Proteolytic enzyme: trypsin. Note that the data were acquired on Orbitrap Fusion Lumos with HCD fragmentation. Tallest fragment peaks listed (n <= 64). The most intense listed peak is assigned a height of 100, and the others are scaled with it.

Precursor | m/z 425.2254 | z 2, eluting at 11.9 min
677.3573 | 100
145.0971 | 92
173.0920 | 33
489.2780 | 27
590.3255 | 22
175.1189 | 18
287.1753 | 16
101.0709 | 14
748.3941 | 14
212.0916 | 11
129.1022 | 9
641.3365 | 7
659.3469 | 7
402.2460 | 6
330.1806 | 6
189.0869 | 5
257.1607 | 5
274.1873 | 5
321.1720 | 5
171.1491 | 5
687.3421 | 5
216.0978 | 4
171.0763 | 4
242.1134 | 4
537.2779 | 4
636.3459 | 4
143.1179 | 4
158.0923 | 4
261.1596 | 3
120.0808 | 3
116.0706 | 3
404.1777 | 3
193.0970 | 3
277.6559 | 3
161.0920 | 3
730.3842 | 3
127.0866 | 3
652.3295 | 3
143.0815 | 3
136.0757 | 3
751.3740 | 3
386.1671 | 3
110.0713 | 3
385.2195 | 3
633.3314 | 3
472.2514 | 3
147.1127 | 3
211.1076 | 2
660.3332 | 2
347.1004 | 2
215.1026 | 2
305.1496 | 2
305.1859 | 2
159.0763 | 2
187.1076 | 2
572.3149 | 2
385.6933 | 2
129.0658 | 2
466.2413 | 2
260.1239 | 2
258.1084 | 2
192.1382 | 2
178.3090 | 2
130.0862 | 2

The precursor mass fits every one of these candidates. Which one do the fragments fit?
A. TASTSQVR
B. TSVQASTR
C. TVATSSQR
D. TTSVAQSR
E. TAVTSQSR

Choose A, TASTSQVR. How many b and y ions does each candidate match? 9 for A, 3 for B, 2 for C, 2 for D and 4 for E.

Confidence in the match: 0.99
Annotation: y6 at 677.36 | a2 at 145.10 | b2 at 173.09 | y4 at 489.28 | y5 at 590.33 | y1 at 175.12 | imm. Q at 101.07 | y7 at 748.39 | y6-H2O at 659.35 | y3 at 402.25 | y6-H2O++ at 330.18 | int(ST) at 189.09 | y2-NH3 at 257.16 | y2 at 274.19 | int(SQ) at 216.10 | int(ST-H2O) at 171.08 | b3-H2O at 242.11 | y1-NH3 at 158.09 | int(STSQ) at 404.18 | int(ST-CO) at 161.09 | y7-H2O at 730.38 | y3-NH3 at 385.22 | y4-NH3 at 472.25 | y6-NH3 at 660.33 | int(AS) at 159.08 | y5-H2O at 572.31 | b3 at 260.12